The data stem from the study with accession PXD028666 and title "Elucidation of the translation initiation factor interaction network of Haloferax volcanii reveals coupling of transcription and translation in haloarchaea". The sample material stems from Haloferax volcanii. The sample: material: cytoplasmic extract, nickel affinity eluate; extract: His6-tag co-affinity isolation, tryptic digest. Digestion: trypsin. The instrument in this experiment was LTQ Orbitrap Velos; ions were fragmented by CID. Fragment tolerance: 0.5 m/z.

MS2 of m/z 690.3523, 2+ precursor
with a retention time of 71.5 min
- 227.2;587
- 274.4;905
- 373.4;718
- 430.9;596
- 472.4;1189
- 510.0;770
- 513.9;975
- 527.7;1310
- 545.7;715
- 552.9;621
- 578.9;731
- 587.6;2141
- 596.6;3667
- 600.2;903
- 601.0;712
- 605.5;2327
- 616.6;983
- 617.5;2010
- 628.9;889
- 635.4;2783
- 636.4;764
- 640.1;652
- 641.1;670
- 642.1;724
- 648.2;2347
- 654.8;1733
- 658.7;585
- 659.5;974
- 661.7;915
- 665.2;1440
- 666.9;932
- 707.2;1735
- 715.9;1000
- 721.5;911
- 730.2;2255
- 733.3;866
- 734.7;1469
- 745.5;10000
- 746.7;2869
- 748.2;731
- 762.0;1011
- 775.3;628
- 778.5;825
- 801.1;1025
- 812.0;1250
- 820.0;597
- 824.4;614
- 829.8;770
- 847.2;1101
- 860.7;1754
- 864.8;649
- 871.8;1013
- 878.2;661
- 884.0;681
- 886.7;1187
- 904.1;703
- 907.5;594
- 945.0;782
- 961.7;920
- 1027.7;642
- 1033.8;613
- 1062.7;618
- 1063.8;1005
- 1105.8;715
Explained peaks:
- y7, 745.5
- y7^2, 373.4
- y8, 860.7
- y8^2, 430.9
- y9, 961.7
- y10, 1062.7
- y11^2, 605.5
- b6, 635.4
- y11-18^2, 596.6
- b6-18, 617.5
- b6 isotope, 636.4
- y7 isotope, 746.7
Match: AVFTTDPGM[Oxidation]GVIR, probability 0.98
Mods: oxidation on M9; Formula: C60H98N16O19S; Calculated monoisotopic mass: 1378.6915 Da; Mass error: -1.0 ppm; Intensity explained: 37%; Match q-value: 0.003; Taxon: Haloferax volcanii; Observed mass: 1378.690 Da